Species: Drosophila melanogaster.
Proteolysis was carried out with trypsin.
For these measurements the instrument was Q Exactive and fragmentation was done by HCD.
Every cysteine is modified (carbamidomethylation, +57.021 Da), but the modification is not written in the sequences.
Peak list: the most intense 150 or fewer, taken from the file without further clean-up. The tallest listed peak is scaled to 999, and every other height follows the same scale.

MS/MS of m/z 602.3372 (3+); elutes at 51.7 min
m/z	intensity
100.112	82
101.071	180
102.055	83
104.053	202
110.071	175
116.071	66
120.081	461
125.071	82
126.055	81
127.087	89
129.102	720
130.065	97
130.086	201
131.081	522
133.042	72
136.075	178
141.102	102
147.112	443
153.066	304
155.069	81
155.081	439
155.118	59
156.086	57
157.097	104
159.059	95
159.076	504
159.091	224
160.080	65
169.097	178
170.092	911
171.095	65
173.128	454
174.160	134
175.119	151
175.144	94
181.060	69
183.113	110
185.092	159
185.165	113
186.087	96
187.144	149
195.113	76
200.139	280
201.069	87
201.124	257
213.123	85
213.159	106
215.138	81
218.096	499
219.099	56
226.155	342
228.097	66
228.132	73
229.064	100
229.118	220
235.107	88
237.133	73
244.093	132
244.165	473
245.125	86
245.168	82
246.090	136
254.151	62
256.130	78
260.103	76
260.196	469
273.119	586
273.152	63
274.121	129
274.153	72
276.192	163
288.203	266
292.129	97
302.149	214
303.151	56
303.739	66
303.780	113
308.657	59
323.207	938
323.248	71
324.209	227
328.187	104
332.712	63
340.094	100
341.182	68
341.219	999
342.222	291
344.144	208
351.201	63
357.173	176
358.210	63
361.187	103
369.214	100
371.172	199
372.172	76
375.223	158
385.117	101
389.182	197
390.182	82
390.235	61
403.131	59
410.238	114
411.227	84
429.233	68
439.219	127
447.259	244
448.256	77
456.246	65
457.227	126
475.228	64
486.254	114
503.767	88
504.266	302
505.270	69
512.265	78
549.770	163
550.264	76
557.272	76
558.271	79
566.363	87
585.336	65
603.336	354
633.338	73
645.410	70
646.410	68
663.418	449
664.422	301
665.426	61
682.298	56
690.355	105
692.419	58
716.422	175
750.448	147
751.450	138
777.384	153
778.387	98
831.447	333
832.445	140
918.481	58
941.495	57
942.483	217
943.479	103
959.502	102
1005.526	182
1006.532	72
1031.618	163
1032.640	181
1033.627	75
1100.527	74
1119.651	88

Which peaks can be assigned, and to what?
mz,ion
147.112,y1+ +K
244.165,y2+ +P
341.219,y3+ +P
566.363,y5+ +PK
663.418,y6+ +P
750.448,y7+ +S
1031.618,y10+ +PAL
159.076,b2+ +SA
273.119,b3+ +N
129.102,y1-H2O+
130.086,y1-NH3+
226.155,y2-H2O+
323.207,y3-H2O+
131.081,a2+
245.125,a3+
256.130,internal SPA
292.129,internal GFS
302.149,internal PGF
369.214,internal SPAL
389.182,internal PGFS
410.238,internal SPPK
557.272,internal PGFSPA
120.081,immonium F
160.080,b2+ isotope
245.168,y2+ isotope
274.121,b3+ isotope
303.151,internal PGF isotope
324.209,y3-H2O+ isotope
342.222,y3+ isotope
390.182,internal PGFS isotope
664.422,y6+ isotope
665.426,y6+ 2nd isotope
751.450,y7+ isotope

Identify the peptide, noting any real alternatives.
SANLPGFSPALSPPKPPK (99%)